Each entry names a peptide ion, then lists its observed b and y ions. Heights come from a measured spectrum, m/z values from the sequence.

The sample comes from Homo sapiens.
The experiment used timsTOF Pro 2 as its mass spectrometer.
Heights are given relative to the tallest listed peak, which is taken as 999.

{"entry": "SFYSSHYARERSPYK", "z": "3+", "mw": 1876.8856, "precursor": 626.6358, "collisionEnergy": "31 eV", "data": [[503.775, 314, "y8^2"], [585.307, 374, "y9^2"], [653.836, 230, "y10^2"], [692.823, 107, "b11^2"], [697.352, 428, "y11^2"], [709.294, 117, "b6"], [736.339, 351, "b12^2"], [740.868, 558, "y12^2"], [822.400, 999, "y13^2"], [866.397, 274, "b14^2"], [895.934, 458, "y14^2"]]}

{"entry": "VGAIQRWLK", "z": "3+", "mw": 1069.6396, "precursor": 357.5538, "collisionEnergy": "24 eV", "data": [[365.722, 802, "y5^2"], [422.264, 781, "y6^2"], [446.276, 652, "y3"], [486.293, 883, "y8^2"], [602.377, 408, "y4"], [730.436, 999, "y5"], [843.520, 557, "y6"]]}

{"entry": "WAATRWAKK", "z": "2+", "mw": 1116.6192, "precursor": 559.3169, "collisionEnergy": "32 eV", "data": [[532.324, 508, "y4"], [688.425, 485, "y5"], [789.473, 354, "y6"], [843.426, 668, "b7"], [860.510, 508, "y7"], [931.547, 999, "y8"], [971.521, 211, "b8"]]}

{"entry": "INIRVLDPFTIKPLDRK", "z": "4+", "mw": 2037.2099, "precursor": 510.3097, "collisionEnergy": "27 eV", "data": [[228.134, 43, "b2"], [249.163, 57, "b4^2"], [298.698, 29, "b5^2"], [303.214, 68, "y2"], [314.692, 112, "y5^2"], [341.218, 36, "b3"], [355.240, 50, "b6^2"], [378.740, 107, "y6^2"], [412.753, 78, "b7^2"], [418.241, 48, "y3"], [435.282, 58, "y7^2"], [461.279, 43, "b8^2"], [485.806, 250, "y8^2"], [497.319, 94, "b4"], [531.325, 51, "y4"], [534.814, 39, "b9^2"], [559.340, 212, "y9^2"], [585.338, 43, "b10^2"], [596.388, 205, "b5"], [607.866, 688, "y10^2"], [628.378, 999, "y5"], [641.880, 52, "b11^2"], [665.380, 131, "y11^2"], [709.472, 89, "b6"], [721.922, 66, "y12^2"], [754.453, 46, "b13^2"], [756.473, 262, "y6"], [771.456, 30, "y13^2"], [824.499, 351, "b7"], [849.507, 22, "y14^2"], [869.557, 198, "y7"], [906.049, 31, "y15^2"], [921.552, 46, "b8"], [970.604, 110, "y8"], [1068.620, 26, "b9"], [1117.673, 45, "y9"], [1169.668, 52, "b10"], [1214.726, 6, "y10"], [1282.752, 28, "b11"]]}

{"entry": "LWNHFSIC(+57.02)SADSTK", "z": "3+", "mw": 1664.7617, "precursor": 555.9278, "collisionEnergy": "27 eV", "data": [[248.160, 307, "y2"], [335.193, 107, "y3"], [521.257, 288, "y5"], [608.289, 177, "y6"], [683.806, 280, "y12^2"], [768.319, 183, "y7"], [776.846, 999, "y13^2"]]}

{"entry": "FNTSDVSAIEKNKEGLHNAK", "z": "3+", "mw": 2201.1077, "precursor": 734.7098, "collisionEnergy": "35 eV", "data": [[262.119, 599, "b2"], [448.751, 538, "y8^2"], [469.252, 333, "y4"], [505.773, 633, "y9^2"], [565.225, 361, "b5"], [634.341, 423, "y11^2"], [639.357, 466, "y6"], [690.883, 442, "y12^2"], [726.402, 352, "y13^2"], [768.400, 361, "y7"], [769.918, 680, "y14^2"], [819.452, 695, "y15^2"], [876.966, 338, "y16^2"], [896.495, 181, "y8"], [920.482, 685, "y17^2"], [971.005, 414, "y18^2"], [1010.538, 328, "y9"], [1028.027, 999, "y19^2"], [1028.508, 428, "b19^2"], [1138.633, 309, "y10"], [1267.675, 333, "y11"]]}

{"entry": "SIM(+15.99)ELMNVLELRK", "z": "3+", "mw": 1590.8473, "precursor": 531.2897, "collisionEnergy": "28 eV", "data": [[303.214, 265, "y2"], [416.298, 435, "y3"], [501.792, 804, "y8^2"], [545.341, 644, "y4"], [558.334, 515, "y9^2"], [622.855, 435, "y10^2"], [658.425, 829, "y5"], [696.373, 999, "y11^2"], [757.493, 365, "y6"], [871.536, 55, "y7"], [1002.576, 350, "y8"], [1115.661, 300, "y9"]]}

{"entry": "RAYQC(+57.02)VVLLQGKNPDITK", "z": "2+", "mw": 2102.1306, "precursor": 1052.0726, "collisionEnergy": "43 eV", "data": [[573.324, 999, "y5"], [687.367, 749, "y6"], [872.484, 749, "y8"], [877.435, 603, "b7"], [990.519, 479, "b8"]]}